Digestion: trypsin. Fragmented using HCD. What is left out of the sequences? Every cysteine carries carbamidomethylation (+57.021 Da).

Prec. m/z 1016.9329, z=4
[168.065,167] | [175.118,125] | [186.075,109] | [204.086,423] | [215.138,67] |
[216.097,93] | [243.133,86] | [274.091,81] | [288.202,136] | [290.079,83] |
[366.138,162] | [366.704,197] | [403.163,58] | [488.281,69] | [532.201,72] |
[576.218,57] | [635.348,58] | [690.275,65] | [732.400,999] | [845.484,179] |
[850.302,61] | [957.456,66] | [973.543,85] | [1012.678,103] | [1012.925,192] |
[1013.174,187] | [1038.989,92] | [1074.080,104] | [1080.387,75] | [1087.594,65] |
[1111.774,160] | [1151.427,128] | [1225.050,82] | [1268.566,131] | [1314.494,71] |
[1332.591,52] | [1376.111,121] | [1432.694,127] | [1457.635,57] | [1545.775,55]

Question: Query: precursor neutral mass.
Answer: M = (m/z − 1.00728) × 4 = 4063.702 Da.

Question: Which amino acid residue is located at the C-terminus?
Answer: Arginine, R.

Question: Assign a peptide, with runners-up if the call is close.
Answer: LECESACTEAYSQSDEQYACHLGCQNQLPFAELR (prob. 99%)

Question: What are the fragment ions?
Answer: 175.118 -> y_1, 288.202 -> y_2, 488.281 -> y_4, 635.348 -> y_5, 732.400 -> y_6, 366.704 -> y_6++, 845.484 -> y_7, 973.543 -> y_8, 1087.594 -> y_9, 1432.694 -> y_12, 1545.775 -> y_13, 957.456 -> y_16++, 1038.989 -> y_17++, 1225.050 -> y_20++, 1268.566 -> y_21++, 1332.591 -> y_22++, 1376.111 -> y_23++, 1457.635 -> y_24++, 243.133 -> b_2, 403.163 -> b_3, 532.201 -> b_4, 690.275 -> b_6, 850.302 -> b_7, 1080.387 -> b_9, 1151.427 -> b_10, 1314.494 -> b_11, 215.138 -> a_2, 1012.678 -> p-NH3++++, 216.097 -> internal-SQ, 290.079 -> internal-EC, 1012.925 -> p-NH3++++ 13C, 1013.174 -> p-NH3++++ 13C2

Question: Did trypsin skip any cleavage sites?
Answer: Missed sites: 0.